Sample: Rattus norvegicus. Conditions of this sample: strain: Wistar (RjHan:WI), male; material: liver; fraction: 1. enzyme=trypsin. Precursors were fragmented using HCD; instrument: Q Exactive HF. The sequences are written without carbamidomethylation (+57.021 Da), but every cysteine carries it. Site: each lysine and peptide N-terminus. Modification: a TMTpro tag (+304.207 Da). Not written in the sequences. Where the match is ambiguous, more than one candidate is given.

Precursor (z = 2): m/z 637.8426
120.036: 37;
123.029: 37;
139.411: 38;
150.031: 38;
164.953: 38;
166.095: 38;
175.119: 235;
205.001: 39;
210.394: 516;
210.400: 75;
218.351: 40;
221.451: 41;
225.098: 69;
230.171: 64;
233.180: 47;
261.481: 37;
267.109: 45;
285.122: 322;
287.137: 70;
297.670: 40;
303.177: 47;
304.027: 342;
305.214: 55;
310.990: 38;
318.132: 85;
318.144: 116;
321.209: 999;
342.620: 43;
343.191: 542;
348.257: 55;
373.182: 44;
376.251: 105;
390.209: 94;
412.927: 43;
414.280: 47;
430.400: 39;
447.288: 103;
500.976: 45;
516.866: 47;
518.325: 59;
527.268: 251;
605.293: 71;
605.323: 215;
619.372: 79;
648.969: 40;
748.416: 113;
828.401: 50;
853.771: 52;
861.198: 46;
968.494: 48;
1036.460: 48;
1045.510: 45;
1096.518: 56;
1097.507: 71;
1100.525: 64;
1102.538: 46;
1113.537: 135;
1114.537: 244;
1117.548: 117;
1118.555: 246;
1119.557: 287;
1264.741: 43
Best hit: AAATEHSQR
Confidence in the match: firm, 99%
Close rivals: none close
PTMs: only the fixed ones
Calculated monoisotopic mass: 1273.6700 Da
Precursor error: +0.5 ppm
Explained intensity: 18%
Cleavages seen: 8 of 8
What each peak is: y1 = 175.119; y2 = 303.177; cleaved tag = 305.214; a1 = 348.257; y3-NH3 = 373.182; b1 = 376.251; y3 = 390.209; b2 = 447.288; b3 = 518.325; y4 = 527.268; b4 = 619.372; b5 = 748.416; y7 = 828.401